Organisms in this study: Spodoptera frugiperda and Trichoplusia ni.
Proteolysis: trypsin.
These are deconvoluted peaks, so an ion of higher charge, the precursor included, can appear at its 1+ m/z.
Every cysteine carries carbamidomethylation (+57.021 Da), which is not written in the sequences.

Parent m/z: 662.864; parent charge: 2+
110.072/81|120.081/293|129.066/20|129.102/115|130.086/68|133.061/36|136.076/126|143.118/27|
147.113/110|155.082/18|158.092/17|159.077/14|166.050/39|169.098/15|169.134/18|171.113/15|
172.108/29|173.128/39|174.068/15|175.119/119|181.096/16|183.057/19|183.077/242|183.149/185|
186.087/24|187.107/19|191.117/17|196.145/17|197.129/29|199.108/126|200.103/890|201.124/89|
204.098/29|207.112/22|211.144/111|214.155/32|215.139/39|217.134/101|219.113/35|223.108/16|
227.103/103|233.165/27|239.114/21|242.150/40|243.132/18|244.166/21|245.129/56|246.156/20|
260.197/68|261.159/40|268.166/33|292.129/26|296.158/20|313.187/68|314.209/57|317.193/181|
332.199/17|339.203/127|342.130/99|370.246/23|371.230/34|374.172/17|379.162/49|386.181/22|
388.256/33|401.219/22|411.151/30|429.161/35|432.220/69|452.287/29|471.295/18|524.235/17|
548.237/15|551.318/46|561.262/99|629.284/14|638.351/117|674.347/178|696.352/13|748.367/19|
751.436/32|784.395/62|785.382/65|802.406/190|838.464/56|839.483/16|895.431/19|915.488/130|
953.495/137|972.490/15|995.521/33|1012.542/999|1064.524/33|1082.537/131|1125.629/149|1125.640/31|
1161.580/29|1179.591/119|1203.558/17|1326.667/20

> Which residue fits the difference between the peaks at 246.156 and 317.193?
They sit 71.037 apart, and that matches alanine (A) (residue mass 71.037).

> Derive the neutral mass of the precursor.
With 1.00728 as the proton mass, (m/z − 1.00728) × 2 = 1323.713 Da.

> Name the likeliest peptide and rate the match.
AQLPLQIEDAAR
Posterior probability: 99%

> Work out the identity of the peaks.
175.119	y1
246.156	y2
317.193	y3
432.220	y4
561.262	y5
674.347	y6
802.406	y7
915.488	y8
1012.542	y9
1125.629	y10
200.103	b2
313.187	b3
158.092	y1-NH3
784.395	y7-H2O
785.382	y7-NH3
995.521	y9-NH3
183.077	b2-NH3
296.158	b3-NH3
172.108	a2
183.149	int. LP-CO
211.144	int. LP
214.155	int. QL-CO
215.139	int. IE-CO
242.150	int. QL
243.132	int. IE
339.203	int. QLP
452.287	int. QLPL
696.352	int. PLQIED

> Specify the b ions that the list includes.
b2 and b3.